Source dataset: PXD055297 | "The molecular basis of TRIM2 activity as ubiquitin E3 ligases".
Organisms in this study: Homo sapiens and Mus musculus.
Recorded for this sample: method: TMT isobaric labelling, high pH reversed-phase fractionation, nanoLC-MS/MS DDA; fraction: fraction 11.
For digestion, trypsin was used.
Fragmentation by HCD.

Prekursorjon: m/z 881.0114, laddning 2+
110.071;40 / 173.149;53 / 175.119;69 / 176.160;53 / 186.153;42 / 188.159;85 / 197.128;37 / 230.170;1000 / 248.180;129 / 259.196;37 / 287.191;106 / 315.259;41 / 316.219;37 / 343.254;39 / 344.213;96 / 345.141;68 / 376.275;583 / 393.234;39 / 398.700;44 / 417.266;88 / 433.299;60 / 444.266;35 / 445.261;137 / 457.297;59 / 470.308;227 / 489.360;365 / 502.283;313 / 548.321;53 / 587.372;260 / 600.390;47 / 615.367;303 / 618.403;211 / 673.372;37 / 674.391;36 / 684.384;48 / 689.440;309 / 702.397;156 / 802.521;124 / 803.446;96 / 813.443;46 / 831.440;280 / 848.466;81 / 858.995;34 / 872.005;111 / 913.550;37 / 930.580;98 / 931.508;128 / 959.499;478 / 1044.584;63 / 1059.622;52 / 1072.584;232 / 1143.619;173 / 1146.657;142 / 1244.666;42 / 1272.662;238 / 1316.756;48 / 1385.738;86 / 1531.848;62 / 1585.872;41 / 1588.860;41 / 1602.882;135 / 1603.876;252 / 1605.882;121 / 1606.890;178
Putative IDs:
1) (+229.16)-GGTGISEQIAELK(+229.16) (confidence 0.99)
PTMs: a TMT 6/10/11-plex tag on the N-terminus and a TMT 6/10/11-plex tag on K13 | Formula: C71[13C]8H135N17[15N]2O25 | Theoretical neutral mass: 1760.0086 Da | Precursor error: -0.2 ppm | Share of listed intensity explained: 75% | Measured neutral mass: 1760.008 Da | Specificity: one end was not made by the enzyme | Order not fixed by the main ion series: none
Labelled peaks:
* 230.170 = intact tag
* 259.196 = a1
* 287.191 = b1
* 316.219 = a2
* 344.213 = b2
* 345.141 = internal SEQ
* 376.275 = y1
* 417.266 = a3
* 445.261 = b3
* 489.360 = y2
* 502.283 = b4
* 587.372 = a5
* 600.390 = y3-H2O
* 615.367 = b5
* 618.403 = y3
* 684.384 = b6-H2O
* 689.440 = y4
* 702.397 = b6
* 802.521 = y5
* 803.446 = a7
* 831.440 = b7
* 872.005 = prec-H2O++
* 913.550 = y6-NH3
* 930.580 = y6
* 931.508 = a8
* 959.499 = b8
* 1044.584 = a9
* 1059.622 = y7
* 1072.584 = b9
* 1143.619 = b10
* 1146.657 = y8
* 1244.666 = a11
* 1272.662 = b11
* 1316.756 = y10
* 1385.738 = b12